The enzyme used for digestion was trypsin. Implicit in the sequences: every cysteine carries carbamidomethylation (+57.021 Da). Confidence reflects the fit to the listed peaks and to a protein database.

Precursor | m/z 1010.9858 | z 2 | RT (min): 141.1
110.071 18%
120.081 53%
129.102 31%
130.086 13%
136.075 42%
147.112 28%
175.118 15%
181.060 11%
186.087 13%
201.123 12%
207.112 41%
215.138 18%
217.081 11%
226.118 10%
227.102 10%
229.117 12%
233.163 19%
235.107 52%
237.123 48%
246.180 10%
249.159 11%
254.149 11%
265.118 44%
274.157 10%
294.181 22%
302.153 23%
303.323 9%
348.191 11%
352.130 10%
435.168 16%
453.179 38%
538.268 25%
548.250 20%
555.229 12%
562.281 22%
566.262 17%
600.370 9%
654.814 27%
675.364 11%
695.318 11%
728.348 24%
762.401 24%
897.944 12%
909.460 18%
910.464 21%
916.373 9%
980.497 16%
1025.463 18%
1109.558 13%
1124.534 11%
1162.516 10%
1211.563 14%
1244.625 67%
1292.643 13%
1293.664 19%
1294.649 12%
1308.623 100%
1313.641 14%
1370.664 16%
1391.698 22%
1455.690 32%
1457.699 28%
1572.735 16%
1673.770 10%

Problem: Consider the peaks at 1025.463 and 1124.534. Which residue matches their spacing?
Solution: Here the gap is 99.071, a match for valine (V) with its residue mass of 99.068.

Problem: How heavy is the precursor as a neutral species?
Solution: Neutral mass = 2 × (m/z − 1.00728) = 2019.957 Da.

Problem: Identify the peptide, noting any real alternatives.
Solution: TYMGIFPSVDNAM(ox)NAVFK
Reliability: fairly confident, 90%

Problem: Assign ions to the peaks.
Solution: {"y1": 147.112, "y2": 294.181, "y9": 1025.463, "y10": 1124.534, "y11": 1211.563, "y12": 1308.623, "y12++": 654.814, "y13": 1455.690, "y13++": 728.348, "b2": 265.118, "b4": 453.179, "b5": 566.262, "y1-H2O": 129.102, "y1-NH3": 130.086, "y12-CH4SO": 1244.625, "y13-CH4SO": 1391.698, "b4-H2O": 435.168, "b5-H2O": 548.250, "b6-H2O": 695.318, "a2": 237.123, "a5": 538.268, "NA internal": 186.087, "MGI internal": 302.153, "YMG internal": 352.130, "immonium F": 120.081, "immonium Y": 136.075}

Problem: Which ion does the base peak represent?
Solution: The annotation at m/z 1308.623 is y12, which stands for the last 12 residues (PSVDNAMNAVFK), charge 1+.

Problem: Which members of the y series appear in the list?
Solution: y1, y2, y9, y10, y11, y12 and y13.